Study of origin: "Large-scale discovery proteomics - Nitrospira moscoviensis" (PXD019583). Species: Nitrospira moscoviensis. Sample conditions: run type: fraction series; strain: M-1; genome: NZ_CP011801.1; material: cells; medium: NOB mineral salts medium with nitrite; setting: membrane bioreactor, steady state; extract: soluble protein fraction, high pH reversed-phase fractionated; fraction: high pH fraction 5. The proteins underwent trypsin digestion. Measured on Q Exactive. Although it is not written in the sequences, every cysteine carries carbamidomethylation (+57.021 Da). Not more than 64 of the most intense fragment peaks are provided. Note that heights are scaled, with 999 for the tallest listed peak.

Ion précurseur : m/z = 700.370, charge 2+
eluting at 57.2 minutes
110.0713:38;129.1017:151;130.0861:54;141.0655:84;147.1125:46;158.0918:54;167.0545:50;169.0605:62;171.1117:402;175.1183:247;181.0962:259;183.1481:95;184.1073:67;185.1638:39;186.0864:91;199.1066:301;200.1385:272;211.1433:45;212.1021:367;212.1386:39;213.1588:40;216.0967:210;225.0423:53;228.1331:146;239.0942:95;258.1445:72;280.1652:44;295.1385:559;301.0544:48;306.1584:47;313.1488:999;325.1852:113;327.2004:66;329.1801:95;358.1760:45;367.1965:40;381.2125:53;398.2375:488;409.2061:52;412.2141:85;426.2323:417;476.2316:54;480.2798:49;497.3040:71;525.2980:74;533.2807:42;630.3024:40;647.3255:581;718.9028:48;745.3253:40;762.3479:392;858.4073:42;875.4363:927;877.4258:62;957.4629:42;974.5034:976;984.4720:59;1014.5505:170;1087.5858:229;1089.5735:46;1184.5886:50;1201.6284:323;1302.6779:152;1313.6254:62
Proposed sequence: PTNIVIDNNLMR 0.99
PTMs: none
Theoretical neutral mass: 1398.7289 Da
Cleavages seen: 10 of 11
Source protein: Antitoxin VapB11 (NITMOv2_3725, A0A0K2GHL0)
Residues: 2-13
Protein's organism: Nitrospira moscoviensis
Peak labels: y1 (175.1183), y2 (306.1584), y4 (533.2807), y5 (647.3255), y6 (762.3479), y7 (875.4363), y8 (974.5034), y9 (1087.5858), y10 (1201.6284), y11 (1302.6779), b2 (199.1066), b3 (313.1488), b4 (426.2323), b5 (525.2980), y1-NH3 (158.0918), y5-NH3 (630.3024), y6-NH3 (745.3253), y7-NH3 (858.4073), b2-H2O (181.0962), b3-H2O (295.1385), b4-NH3 (409.2061), a2 (171.1117), a4 (398.2375), a5 (497.3040), internal-IV-CO (185.1638), internal-NI-CO (200.1385), internal-IV (213.1588), internal-TN (216.0967), internal-NI (228.1331), internal-NIV (327.2004), internal-TNI (329.1801)